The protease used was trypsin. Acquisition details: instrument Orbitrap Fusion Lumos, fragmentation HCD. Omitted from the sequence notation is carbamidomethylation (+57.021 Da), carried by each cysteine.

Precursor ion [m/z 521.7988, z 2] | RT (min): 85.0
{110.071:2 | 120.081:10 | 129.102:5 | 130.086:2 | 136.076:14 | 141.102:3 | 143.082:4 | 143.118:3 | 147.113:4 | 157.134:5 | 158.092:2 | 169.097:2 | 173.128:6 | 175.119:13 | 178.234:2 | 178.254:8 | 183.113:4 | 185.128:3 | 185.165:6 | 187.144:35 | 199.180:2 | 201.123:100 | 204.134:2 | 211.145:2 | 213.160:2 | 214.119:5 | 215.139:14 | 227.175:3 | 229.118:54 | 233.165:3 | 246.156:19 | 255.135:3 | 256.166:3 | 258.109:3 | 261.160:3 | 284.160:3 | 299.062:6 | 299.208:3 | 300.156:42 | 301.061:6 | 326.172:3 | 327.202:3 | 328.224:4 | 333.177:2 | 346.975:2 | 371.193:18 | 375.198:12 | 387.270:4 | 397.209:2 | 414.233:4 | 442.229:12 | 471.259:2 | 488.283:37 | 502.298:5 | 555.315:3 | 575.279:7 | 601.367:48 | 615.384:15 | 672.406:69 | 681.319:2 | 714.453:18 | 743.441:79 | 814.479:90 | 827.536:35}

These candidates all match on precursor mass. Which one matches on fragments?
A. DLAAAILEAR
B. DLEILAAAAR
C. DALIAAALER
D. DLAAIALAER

Chosen: A (DLAAAILEAR). Compare the matched b and y ions: 13 for A, 4 for B, 5 for C and 10 for D.

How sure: near certain
Ion assignments: {"143.082": "int. AA", "157.134": "int. LA-CO", "158.092": "y1-NH3", "175.119": "y1", "185.128": "int. LA", "199.180": "int. IL-CO", "201.123": "a2", "214.119": "int. AAA", "227.175": "int. IL", "229.118": "b2", "246.156": "y2", "256.166": "int. LAA", "300.156": "b3", "327.202": "int. LAAA", "371.193": "b4", "375.198": "y3", "414.233": "a5", "442.229": "b5", "471.259": "y4-NH3", "488.283": "y4", "555.315": "b6", "601.367": "y5", "672.406": "y6", "743.441": "y7", "814.479": "y8"}
Likely co-fragmented peptide: TIIVIDVLR/2 at m/z 521.34, with b2 215.139, b3 328.224, y3 387.270, y4 502.298, y5 615.384, y6 714.453, y7 827.536